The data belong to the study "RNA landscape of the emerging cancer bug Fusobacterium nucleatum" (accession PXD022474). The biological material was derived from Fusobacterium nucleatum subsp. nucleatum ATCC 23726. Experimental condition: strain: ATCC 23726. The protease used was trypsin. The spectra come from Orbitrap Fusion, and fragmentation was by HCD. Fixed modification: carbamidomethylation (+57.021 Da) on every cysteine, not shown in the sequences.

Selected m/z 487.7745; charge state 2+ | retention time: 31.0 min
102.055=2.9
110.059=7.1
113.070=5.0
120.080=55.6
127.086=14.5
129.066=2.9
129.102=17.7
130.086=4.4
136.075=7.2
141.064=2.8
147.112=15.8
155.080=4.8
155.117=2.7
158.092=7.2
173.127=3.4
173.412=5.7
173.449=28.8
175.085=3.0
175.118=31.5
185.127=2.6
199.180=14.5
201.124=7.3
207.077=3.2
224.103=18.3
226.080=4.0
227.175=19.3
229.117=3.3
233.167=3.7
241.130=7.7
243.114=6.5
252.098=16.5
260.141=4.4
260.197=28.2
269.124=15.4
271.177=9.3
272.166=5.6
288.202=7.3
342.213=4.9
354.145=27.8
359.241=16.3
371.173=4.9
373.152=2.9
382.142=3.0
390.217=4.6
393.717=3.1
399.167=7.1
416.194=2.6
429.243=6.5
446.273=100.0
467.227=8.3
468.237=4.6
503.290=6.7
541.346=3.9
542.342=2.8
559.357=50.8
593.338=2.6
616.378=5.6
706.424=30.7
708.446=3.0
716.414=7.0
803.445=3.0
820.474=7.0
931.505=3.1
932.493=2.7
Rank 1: [+26.0157]-QNFLSAIR
Match confidence: 0.90
Mods: an acetaldehyde adduct on the N-terminus | Monoisotopic mass: 973.5345 Da | Intensity explained: 57% | Protein match: DNA polymerase III, beta subunit (dnaN, D5RFT5) | Species: Fusobacterium nucleatum | Precursor neutral mass: 973.534 Da | Residues the ladder does not order: none
Interpreted peaks: 120.080 Imm-F; 127.086 a1; 155.080 b1; 158.092 y1-NH3; 173.127 internal-LS-CO; 175.118 y1; 185.127 internal-AI; 201.124 internal-LS; 241.130 a2; 252.098 b2-NH3; 269.124 b2; 271.177 y2-NH3; 288.202 y2; 342.213 y3-NH3; 359.241 y3; 399.167 b3-NH3; 416.194 b3; 429.243 y4-NH3; 446.273 y4; 541.346 y5-H2O; 559.357 y5; 706.424 y6; 803.445 y7-NH3; 820.474 y7